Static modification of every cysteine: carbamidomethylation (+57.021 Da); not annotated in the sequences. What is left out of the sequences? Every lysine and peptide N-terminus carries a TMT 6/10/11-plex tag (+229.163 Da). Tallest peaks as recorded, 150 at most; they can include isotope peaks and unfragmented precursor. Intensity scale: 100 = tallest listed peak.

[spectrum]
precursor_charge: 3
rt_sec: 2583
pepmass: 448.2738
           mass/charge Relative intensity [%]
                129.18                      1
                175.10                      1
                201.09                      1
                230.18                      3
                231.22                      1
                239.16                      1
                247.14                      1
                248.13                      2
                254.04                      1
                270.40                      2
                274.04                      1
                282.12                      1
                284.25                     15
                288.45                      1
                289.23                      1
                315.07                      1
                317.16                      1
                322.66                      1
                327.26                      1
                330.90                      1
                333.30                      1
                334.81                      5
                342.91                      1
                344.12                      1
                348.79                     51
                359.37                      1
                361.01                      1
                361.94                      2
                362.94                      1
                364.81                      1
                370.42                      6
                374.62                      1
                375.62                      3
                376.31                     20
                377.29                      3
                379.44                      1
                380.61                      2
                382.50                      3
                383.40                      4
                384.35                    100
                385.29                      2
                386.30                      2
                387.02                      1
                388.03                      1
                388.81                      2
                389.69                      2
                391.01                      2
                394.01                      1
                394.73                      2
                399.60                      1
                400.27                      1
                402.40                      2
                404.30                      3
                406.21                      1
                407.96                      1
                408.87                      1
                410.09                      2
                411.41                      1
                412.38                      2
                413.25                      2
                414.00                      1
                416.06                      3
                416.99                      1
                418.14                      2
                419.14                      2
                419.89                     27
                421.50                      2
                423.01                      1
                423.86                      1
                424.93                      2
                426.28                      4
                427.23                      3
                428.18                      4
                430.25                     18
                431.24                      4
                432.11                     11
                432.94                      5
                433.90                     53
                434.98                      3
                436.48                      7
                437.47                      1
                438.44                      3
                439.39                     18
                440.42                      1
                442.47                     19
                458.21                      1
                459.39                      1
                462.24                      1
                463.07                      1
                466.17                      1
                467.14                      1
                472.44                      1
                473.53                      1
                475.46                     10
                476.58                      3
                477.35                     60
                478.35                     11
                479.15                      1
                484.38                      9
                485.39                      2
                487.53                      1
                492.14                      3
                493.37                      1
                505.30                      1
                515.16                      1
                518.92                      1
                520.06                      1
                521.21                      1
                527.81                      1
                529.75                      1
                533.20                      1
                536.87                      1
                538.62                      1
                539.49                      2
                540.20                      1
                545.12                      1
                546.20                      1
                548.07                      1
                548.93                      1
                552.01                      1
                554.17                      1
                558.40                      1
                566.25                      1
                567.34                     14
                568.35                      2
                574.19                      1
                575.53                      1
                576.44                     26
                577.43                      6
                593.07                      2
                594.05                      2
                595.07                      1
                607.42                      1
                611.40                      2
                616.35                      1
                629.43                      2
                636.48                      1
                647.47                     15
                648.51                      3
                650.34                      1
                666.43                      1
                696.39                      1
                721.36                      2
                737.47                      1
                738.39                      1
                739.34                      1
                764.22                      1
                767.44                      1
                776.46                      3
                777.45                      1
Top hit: SIHEAVTK
Confidence: firm
PTMs: only the fixed ones | Precursor error: -2.0 ppm | Matched intensity: 64% | From protein: Aspartate aminotransferase, cytoplasmic (Got1, P05201) | Order not shown by the fragments: S1-I2
Peak assignments: 284.25 is b3^2, 348.79 is b4^2, 376.31 is y1, 377.29 is y1 M+1, 384.35 is b5^2, 388.81 is y5^2, 412.38 is b2-18, 430.25 is b2, 431.24 is b2 M+1, 433.90 is b6^2, 442.47 is p-18^3, 475.46 is b7-18^2, 477.35 is y2, 478.35 is y2 M+1, 484.38 is b7^2, 567.34 is b3, 568.35 is b3 M+1, 576.44 is y3, 577.43 is y3 M+1, 647.47 is y4, 648.51 is y4 M+1, 776.46 is y5, 777.45 is y5 M+1

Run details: Material from Mus musculus was analysed. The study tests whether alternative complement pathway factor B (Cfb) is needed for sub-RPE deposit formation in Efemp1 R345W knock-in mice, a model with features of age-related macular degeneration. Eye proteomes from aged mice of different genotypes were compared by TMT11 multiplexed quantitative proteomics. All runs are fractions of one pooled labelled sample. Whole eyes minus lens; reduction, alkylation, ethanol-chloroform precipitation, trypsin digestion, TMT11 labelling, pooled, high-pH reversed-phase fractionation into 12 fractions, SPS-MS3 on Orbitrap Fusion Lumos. Protease: trypsin. The spectra come from Orbitrap Fusion Lumos, and fragmentation was by CID. Expect fragment mass errors of up to 0.5 m/z.